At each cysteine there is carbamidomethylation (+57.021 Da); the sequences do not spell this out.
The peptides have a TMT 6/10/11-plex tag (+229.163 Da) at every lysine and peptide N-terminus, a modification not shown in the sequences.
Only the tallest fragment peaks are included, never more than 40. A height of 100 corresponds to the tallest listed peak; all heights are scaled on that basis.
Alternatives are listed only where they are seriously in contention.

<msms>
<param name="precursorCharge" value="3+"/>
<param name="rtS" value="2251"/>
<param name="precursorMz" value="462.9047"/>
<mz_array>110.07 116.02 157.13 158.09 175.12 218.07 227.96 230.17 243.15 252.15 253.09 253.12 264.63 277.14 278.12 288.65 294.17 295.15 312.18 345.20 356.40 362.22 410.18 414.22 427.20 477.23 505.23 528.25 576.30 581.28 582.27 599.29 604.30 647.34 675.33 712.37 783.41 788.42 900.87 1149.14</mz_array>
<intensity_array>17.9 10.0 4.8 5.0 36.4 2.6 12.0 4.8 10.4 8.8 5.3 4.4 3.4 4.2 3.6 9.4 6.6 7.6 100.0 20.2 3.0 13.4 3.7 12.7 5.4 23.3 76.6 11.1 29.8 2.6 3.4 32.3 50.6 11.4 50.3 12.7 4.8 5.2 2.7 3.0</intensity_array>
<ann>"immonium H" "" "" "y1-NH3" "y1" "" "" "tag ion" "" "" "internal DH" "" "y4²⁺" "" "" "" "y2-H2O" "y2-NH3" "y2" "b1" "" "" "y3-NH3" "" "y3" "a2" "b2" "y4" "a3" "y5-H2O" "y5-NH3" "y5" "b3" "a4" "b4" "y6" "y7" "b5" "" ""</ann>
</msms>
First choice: DCVAIATDHR
ID confidence: 0.99
Modifications: only the fixed ones
Molecular formula: C54[13C]4H96N17[15N]O19S
Protein match: Proteasome subunit beta type-3 (Prosbeta3, Q9XYN7)
Position in protein: 18-27
Organism: Drosophila melanogaster
Residues the ladder does not order: none

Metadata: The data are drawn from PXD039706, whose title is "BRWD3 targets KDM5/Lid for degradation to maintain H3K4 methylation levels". Species: Drosophila melanogaster. Sample conditions: material: embryos; time: 18-24 h after egg laying; extract: anti-HA immunoprecipitation; mixed conditions: BRWD3-HA IP and Oregon-R control IP, 3 replicates each. Proteolysis was carried out with trypsin. Acquisition: HCD on Orbitrap Fusion.